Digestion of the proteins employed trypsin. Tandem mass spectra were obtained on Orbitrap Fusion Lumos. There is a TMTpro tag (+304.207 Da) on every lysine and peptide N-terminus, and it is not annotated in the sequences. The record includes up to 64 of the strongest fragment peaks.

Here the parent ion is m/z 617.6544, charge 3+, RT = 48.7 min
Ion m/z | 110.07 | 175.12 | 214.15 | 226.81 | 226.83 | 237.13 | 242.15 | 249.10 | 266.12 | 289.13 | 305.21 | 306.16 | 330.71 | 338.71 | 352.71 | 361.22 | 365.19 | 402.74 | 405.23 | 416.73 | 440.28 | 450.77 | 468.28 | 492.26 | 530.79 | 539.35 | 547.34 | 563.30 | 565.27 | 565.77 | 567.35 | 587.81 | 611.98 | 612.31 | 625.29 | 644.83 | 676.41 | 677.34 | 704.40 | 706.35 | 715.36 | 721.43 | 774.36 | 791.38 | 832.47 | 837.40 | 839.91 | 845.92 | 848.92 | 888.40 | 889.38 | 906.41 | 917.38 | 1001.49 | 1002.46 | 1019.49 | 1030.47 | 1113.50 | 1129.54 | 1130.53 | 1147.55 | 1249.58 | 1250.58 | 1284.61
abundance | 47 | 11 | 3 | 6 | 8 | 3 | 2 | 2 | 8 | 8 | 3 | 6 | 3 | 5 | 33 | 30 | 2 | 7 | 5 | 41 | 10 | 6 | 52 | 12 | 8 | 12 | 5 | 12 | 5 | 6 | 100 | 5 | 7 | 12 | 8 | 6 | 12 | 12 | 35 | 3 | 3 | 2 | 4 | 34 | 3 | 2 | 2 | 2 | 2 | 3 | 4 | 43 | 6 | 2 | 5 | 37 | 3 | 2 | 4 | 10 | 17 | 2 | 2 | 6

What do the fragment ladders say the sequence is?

Charge 3+ and m/z 617.6544 put the neutral mass of the precursor at 1849.941 Da.

y ladder (C-terminus first), start = water + proton (19.018):
y1 175.12: +156.10 = R
y2 306.16: +131.04 = M
y3 405.23: +99.07 = V
y4 492.26: +87.03 = S
y5 563.30: +71.04 = A
y6 677.34: +114.04 = N
y7 791.38: +114.04 = N
y8 906.41: +115.03 = D
y9 1019.49: +113.08 = L/I
y10 1147.55: +128.06 = Q
y11 1284.61: +137.06 = H
Interval from the last y ion to the full peptide (MH+): 566.34 = perhaps V + Y, after taking off the terminal +304.21 (order unknown)

Start at 1.007 (a proton) and follow the b series from the N-terminus:
b1 468.28: +467.27 = Y with the terminal +304.21
b2 567.35: +99.07 = V
b3 704.40: +137.05 = H
b4 832.47: +128.07 = Q

The match is the peptide YVHQLDNNASVMR. Its calculated mass is 1849.943 Da. These steps cannot tell L from I.

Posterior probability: 99%
Peak labels: 175.12: y1; 306.16: y2; 405.23: y3; 492.26: y4; 563.30: y5; 677.34: y6; 791.38: y7; 906.41: y8; 1019.49: y9; 1147.55: y10; 1284.61: y11; 468.28: b1; 567.35: b2; 704.40: b3; 352.71: b3^2; 832.47: b4; 416.73: b4^2; 530.79: b6^2; 587.81: b7^2; 644.83: b8^2; 289.13: y2-17; 774.36: y7-17; 888.40: y8-18; 889.38: y8-17; 1001.49: y9-18; 1002.46: y9-17; 1129.54: y10-18; 1130.53: y10-17; 565.27: y10-18^2; 440.28: a1; 539.35: a2; 676.41: a3; 611.98: precursor-17^3; 214.15: int. QL-28; 237.13: int. VH; 242.15: int. QL; 266.12: int. HQ; 365.19: int. VHQ; 110.07: H immonium; 305.21: whole tag; 565.77: y10-18^2 13C; 612.31: precursor-17^3 13C